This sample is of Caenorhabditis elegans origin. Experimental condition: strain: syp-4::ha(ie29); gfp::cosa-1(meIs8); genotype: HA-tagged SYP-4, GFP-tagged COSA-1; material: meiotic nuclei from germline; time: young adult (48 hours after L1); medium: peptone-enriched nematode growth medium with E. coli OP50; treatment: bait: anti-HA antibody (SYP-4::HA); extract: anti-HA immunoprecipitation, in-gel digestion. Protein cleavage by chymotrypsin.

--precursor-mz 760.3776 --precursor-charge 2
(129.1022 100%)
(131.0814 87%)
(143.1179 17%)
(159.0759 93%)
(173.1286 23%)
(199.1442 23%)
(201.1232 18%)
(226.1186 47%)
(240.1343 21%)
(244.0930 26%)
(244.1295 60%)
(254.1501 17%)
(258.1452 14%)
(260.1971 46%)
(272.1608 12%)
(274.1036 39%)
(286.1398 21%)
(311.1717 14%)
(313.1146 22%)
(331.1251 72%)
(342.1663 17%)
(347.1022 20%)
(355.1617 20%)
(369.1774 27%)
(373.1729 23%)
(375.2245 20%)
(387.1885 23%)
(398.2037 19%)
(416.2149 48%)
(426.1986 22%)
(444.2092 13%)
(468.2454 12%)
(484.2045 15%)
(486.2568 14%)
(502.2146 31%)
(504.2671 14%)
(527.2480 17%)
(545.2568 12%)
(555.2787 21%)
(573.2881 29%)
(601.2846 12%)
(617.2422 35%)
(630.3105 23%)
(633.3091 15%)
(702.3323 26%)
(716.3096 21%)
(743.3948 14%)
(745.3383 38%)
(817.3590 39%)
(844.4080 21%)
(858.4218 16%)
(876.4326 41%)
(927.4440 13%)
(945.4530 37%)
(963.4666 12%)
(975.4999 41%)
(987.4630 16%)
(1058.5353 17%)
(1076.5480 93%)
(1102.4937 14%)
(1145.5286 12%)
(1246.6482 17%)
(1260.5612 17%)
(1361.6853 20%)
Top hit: SADGLTVDKEEDKL
ID confidence: 99%
Modified residues: none | Calculated mass: 1518.7413 Da | Taxon: Caenorhabditis elegans | Cleavage: one end was not made by the enzyme
Peak labels: a2 at 131.0814 | b2 at 159.0759 | int TV-CO at 173.1286 | int TV at 201.1232 | int KE-H2O at 240.1343 | int ADG at 244.0930 | int DK at 244.1295 | int GLT-H2O at 254.1501 | int KE at 258.1452 | y2 at 260.1971 | int GLT at 272.1608 | b3 at 274.1036 | int DGL at 286.1398 | b4-H2O at 313.1146 | b4 at 331.1251 | int DKE-H2O at 355.1617 | int KEE-H2O at 369.1774 | int DKE at 373.1729 | y3 at 375.2245 | int KEE at 387.1885 | a5 at 416.2149 | b5-H2O at 426.1986 | b5 at 444.2092 | y4-H2O at 486.2568 | int DKEE at 502.2146 | y4 at 504.2671 | b6-H2O at 527.2480 | b6 at 545.2568 | y5 at 633.3091 | y6-H2O at 743.3948 | y7-H2O at 858.4218 | y7 at 876.4326 | y8 at 975.4999 | y9-H2O at 1058.5353 | y9 at 1076.5480 | b11 at 1145.5286 | y11 at 1246.6482 | b12 at 1260.5612 | y12 at 1361.6853